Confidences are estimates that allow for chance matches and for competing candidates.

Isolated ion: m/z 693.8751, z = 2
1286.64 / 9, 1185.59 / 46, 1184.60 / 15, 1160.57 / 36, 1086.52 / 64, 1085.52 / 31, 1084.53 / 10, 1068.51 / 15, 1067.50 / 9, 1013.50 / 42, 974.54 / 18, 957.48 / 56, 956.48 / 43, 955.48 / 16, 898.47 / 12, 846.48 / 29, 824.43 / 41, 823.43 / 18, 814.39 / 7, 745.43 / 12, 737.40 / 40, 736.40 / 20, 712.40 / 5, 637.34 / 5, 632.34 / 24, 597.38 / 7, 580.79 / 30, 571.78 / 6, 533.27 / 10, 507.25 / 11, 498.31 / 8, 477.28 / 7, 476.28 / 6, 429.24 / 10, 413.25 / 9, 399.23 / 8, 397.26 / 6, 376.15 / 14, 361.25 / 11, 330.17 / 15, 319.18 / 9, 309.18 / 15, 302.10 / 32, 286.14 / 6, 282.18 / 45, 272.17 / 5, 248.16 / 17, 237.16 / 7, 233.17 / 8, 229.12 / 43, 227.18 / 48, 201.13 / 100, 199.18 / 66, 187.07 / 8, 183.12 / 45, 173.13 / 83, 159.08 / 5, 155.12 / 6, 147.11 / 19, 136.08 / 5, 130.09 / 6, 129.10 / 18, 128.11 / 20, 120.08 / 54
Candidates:
1) ILFN(deam)GEDVTHLK 98%
Theoretical neutral mass: 1385.7191 Da
Share of listed intensity explained: 32%
Precursor neutral mass: 1385.736 Da
Fragment annotation: immonium F (120.08) | y1-H2O (129.10) | y1-NH3 (130.09) | y1 (147.11) | a2 (199.18) | b2 (227.18) | internal N(deam)GE (302.10) | y3 (397.26) | y4 (498.31) | y9 2+ (507.25) | y10-H2O 2+ (571.78) | y10 2+ (580.79) | y5 (597.38) | y11 2+ (637.34) | y6 (712.40) | y7-H2O (823.43) | y7-NH3 (824.43) | y8 (898.47) | y9 (1013.50) | y10 (1160.57)

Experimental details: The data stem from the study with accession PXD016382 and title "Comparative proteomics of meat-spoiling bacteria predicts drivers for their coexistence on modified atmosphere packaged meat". The sample: material: bacterial cells; medium: meat simulation medium; time: exponential growth phase. The digestion used trypsin. Acquired on Q Exactive HF-X with HCD.